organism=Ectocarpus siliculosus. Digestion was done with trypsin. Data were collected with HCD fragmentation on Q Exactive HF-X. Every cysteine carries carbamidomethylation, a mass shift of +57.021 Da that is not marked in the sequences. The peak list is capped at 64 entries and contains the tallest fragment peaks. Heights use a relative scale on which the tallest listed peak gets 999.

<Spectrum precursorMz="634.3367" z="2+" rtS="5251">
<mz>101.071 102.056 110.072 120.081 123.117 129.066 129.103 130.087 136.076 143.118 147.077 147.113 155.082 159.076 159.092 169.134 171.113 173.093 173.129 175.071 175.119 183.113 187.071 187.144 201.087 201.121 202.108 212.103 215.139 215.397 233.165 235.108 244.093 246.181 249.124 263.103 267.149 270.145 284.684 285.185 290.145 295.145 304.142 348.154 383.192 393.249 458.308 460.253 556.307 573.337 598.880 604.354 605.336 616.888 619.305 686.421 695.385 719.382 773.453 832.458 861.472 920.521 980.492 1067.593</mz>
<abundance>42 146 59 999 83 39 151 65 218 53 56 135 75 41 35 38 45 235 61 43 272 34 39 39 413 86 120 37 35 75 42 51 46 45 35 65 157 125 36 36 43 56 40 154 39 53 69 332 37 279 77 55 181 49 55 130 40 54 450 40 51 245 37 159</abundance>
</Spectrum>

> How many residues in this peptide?
11 amino acid residues.

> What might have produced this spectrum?
AEFFSLIGLDR
Conf.: 0.99
Runners-up: none found

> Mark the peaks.
102.056 (Imm-E), 120.081 (Imm-F), 143.118 (internal IG-CO), 171.113 (internal IG), 173.093 (a2+), 175.119 (y1+), 201.087 (b2+), 235.108 (internal FS), 267.149 (internal FF-CO), 290.145 (y2+), 295.145 (internal FF), 348.154 (b3+), 460.253 (y4+), 556.307 (y5-NH3+), 573.337 (y5+), 686.421 (y6+), 773.453 (y7+), 920.521 (y8+), 1067.593 (y9+)

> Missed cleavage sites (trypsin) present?
No, none.

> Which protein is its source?
GTP cyclohydrolase 1 (Esi_0339_0028, D7FY40), residues 246 to 256.

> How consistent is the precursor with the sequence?
From the calculated m/z, 634.3377, an error of -1.6 ppm follows.